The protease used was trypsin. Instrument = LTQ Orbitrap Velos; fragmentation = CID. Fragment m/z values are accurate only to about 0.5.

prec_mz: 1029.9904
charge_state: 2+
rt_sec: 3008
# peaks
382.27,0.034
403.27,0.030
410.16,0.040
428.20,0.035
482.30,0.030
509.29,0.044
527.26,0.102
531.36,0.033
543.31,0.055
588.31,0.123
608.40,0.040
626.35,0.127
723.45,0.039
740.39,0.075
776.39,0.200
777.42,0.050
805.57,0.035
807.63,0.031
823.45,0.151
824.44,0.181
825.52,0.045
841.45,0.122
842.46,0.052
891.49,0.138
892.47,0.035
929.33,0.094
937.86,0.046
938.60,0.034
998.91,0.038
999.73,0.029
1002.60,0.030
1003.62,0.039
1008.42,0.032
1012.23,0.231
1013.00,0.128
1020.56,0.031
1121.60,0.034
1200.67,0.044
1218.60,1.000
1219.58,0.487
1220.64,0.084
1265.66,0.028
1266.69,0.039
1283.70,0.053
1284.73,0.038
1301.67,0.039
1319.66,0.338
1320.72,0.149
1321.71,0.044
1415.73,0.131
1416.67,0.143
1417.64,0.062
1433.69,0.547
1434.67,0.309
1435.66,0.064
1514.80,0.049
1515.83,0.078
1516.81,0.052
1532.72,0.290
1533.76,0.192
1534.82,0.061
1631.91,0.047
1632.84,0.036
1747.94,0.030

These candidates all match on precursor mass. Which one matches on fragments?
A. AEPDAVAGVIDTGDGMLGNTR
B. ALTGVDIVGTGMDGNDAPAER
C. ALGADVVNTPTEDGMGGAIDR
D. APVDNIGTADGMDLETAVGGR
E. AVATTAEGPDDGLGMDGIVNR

ALGADVVNTPTEDGMGGAIDR (C). b and y ions that find a matching peak: 1 for A, 3 for B, 20 for C, 1 for D and 1 for E.

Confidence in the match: secure, 99%
Assigned peaks: 403.27 [y3]; 531.36 [y5]; 588.31 [y6]; 776.39 [y8]; 891.49 [y9]; 1020.56 [y10]; 1121.60 [y11]; 1218.60 [y12]; 1319.66 [y13]; 1433.69 [y14]; 1532.72 [y15]; 1631.91 [y16]; 937.86 [y19^2+]; 428.20 [b5]; 527.26 [b6]; 626.35 [b7]; 740.39 [b8]; 841.45 [b9]; 938.60 [b10]; 1283.70 [b13]; 1200.67 [y12-H2O]; 1301.67 [y13-H2O]; 1415.73 [y14-H2O]; 1416.67 [y14-NH3]; 1514.80 [y15-H2O]; 410.16 [b5-H2O]; 509.29 [b6-H2O]; 608.40 [b7-H2O]; 723.45 [b8-NH3]; 823.45 [b9-H2O]; 824.44 [b9-NH3]; 1265.66 [b13-H2O]; 1266.69 [b13-NH3]; 777.42 [y8 iso1]; 825.52 [b9-NH3 iso1]; 842.46 [b9 iso1]; 892.47 [y9 iso1]; 1219.58 [y12 iso1]; 1284.73 [b13 iso1]; 1320.72 [y13 iso1]; 1417.64 [y14-NH3 iso1]; 1434.67 [y14 iso1]; 1533.76 [y15 iso1]; 1632.84 [y16 iso1]